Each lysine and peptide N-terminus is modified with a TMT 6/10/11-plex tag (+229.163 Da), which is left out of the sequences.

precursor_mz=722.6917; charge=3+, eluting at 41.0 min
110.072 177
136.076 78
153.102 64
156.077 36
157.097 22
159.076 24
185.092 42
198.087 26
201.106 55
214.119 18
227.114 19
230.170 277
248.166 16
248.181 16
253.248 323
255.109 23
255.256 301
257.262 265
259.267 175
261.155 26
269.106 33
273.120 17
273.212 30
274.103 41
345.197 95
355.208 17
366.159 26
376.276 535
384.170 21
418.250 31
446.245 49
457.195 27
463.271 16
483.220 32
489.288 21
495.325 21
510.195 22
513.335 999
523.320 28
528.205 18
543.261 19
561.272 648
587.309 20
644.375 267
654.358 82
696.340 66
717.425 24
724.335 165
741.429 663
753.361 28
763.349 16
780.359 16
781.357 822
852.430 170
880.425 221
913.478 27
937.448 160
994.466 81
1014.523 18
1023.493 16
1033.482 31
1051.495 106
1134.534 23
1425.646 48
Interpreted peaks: y1 +K 376.28 | y2 +H 513.34 | y3 +M 644.38 | y4 +P 741.43 | y6 +GD 913.48 | y7 +T 1014.52 | b1 +D 345.20 | b2 +T 446.25 | b3 +D 561.27 | b4 +Y 724.34 | b5 +G 781.36 | b6 +V 880.43 | b7 +G 937.45 | b8 +G 994.47 | b9 +G 1051.50 | b13 1425.65 | y2-H2O 495.33 | b3-H2O 543.26 | b5-H2O 763.35 | b9-H2O 1033.48 | b10-H2O 1134.53 | a2 418.25 | a4 696.34 | a5 753.36 | a6 852.43 | a9 1023.49 | int(GV) 157.10 | int(GT) 159.08 | int(GVG) 214.12 | int(MH) 269.11 | int(GGGT) 273.12 | int(TGD) 274.10 | int(PMH) 366.16 | immonium H 110.07 | immonium Y 136.08 | tag ion 230.17
Ranking:
* DTDYGVGGGTTGDPMHK - 99%
Formula: C86[13C]8H146N22[15N]2O32S
Precursor error: +3.1 ppm
Intensity explained: 77%
From protein: Uncharacterized protein (KIW84_064889, A0A9D4WDY2)
Residues: 154-170

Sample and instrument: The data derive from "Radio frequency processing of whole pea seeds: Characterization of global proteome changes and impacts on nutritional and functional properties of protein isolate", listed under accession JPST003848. The analysed material came from Lathyrus oleraceus subsp. oleraceus. Recorded for this sample: material: seed protein isolate. Digestion protease: trypsin. For these measurements the instrument was Q Exactive.